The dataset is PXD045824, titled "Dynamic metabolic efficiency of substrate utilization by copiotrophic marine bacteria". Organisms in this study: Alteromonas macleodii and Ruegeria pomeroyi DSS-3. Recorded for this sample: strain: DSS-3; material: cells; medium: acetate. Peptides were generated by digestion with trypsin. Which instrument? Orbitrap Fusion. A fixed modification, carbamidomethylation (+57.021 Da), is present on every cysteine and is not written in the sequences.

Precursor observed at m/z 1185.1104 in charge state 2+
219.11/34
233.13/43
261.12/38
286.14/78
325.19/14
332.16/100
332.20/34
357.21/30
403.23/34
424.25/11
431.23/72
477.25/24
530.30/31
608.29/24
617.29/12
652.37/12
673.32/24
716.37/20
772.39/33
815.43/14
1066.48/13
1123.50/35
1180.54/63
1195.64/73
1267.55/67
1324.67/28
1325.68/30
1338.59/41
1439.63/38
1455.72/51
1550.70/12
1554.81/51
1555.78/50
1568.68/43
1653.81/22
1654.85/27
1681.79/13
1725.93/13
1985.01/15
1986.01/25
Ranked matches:
* LGDVPYAVVMEPNLVVEYYAK [0.90]
PTMs: none
Elemental formula: C111H169N23O32S
Calculated mass: 2368.2025 Da
Error: +1.6 ppm
From protein: Small ribosomal subunit protein uS4 (rpsD, Q5LNM2)
Neutral mass: 2368.206 Da
Cleavage: one end was not made by the enzyme
Peak annotations:
mz,ion
286.14,b3
325.19,int PNL
332.16,int PYA
424.25,int PNLV
431.23,int VPYA
530.30,int PYAVV
673.32,y5
716.37,b7
772.39,y6
815.43,b8
1195.64,y10
1324.67,y11
1455.72,y12
1554.81,y13
1985.01,y17
1986.01,y17 isotope